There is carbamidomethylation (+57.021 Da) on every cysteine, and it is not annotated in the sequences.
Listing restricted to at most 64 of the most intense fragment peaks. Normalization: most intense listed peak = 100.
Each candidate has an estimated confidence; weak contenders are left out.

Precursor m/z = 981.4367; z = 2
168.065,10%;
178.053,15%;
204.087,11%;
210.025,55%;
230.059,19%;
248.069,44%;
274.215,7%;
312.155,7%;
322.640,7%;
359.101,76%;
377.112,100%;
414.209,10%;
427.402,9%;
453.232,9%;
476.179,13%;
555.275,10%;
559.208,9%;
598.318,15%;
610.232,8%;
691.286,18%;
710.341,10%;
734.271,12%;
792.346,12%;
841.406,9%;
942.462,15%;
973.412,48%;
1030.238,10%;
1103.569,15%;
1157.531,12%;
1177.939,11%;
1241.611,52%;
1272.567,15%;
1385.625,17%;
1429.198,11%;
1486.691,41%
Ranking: {"CSEVTLDAITSDDSGKTY": "90%"}
Monoisotopic mass: 1960.8572 Da
Mass error: +0.9 ppm
Observed mass: 1960.859 Da
Specificity: one end was not made by the enzyme
Peak assignments: y5+ = 555.275 | y9+ = 973.412 | y11+ = 1157.531 | y12+ = 1272.567 | y13+ = 1385.625 | y14+ = 1486.691 | b2+ = 248.069 | b3+ = 377.112 | b4+ = 476.179 | b2-H2O+ = 230.059 | b3-H2O+ = 359.101

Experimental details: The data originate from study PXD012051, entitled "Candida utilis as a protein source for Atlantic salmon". Organism: Salmo salar. Recorded for this sample: material: blood plasma. The digestion used trypsin. The measurements were made on Q Exactive.